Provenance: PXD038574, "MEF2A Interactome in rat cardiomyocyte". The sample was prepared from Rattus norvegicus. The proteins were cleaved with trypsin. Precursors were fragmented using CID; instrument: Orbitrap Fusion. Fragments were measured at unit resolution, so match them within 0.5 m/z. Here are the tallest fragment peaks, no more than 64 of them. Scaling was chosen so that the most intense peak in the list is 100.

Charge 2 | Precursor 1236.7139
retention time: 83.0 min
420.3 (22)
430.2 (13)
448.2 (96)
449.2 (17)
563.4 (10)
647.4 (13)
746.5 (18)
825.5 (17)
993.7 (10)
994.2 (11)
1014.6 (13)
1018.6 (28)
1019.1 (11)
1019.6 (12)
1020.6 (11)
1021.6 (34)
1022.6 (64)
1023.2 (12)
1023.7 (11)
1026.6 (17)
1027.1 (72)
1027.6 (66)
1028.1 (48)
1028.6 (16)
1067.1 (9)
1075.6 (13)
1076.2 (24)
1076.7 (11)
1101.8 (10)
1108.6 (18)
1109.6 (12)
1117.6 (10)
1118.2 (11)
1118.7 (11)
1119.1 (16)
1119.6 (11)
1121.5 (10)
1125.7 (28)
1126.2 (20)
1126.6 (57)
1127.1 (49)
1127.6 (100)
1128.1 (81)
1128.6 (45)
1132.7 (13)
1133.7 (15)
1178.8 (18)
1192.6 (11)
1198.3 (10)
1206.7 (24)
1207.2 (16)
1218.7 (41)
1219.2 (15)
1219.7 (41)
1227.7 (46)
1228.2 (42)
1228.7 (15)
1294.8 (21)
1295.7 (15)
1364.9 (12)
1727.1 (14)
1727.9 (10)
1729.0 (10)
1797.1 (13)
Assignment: [iTRAQ8plex]-DINVK[iTRAQ8plex]WK[iTRAQ8plex]IDGSER
Conf.: 99%
Close rivals: nothing close
Theoretical neutral mass: 2471.4264 Da
Precursor error: -5.3 ppm
Intensity explained: 28%
Backbone bonds with an ion: 8 of 12
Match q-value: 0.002
Observed mass: 2471.413 Da
Residues whose order the peaks leave open: I2-N3, G10-R13
Fragment assignments: 448.2 y4 | 1027.1 y12²⁺ | 1227.7 prec-H2O²⁺ | 420.3 b1 | 1294.8 y8 | 1108.6 y7 | 1178.8 b5 | 746.5 b4 | 449.2 y4 13C | 1295.7 y8 13C | 1727.1 y9 | 430.2 y4-H2O | 1797.1 b7 | 647.4 b3 | 1109.6 y7 13C | 1364.9 b6 | 563.4 y5 | 1727.9 y9 13C